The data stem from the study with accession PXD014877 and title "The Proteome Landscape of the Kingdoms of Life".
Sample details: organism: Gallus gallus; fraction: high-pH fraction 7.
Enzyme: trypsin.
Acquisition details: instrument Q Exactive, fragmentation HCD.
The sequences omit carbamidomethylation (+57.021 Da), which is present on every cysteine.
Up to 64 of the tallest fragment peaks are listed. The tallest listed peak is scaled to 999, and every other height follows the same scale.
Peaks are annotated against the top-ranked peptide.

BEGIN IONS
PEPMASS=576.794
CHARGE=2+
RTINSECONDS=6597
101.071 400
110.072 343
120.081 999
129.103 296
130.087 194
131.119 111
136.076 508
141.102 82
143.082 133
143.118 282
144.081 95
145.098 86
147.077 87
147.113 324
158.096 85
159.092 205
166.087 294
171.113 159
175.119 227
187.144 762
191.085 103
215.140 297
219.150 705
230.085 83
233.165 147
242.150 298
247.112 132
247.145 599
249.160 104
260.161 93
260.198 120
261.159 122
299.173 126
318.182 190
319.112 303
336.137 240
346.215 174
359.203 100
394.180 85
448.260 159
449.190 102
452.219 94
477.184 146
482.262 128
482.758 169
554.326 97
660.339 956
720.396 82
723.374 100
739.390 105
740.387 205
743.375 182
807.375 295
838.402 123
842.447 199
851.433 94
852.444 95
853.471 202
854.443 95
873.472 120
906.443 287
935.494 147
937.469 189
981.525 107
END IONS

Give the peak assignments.
120.081 = F immonium; 660.339 = y6; 219.150 = a2; 247.145 = b2; 147.113 = y1; 129.103 = y1-H2O; 807.375 = y7; 906.443 = y8; 842.447 = y8-CH4SO; 130.087 = y1-NH3; 743.375 = y7-CH4SO; 346.215 = b3; 448.260 = y4; 260.198 = y2; 394.180 = internal FVM[+15.9949]

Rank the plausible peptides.
VFVM[+15.9949]PN[+0.9840]GMLK
Match confidence: confident

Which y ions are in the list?
y1, y2, y4, y6, y7 and y8.

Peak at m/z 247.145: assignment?
m/z 247.145 represents b2, namely the first 2 residues (VF), charge 1+.

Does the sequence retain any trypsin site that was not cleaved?
Missed sites: 0.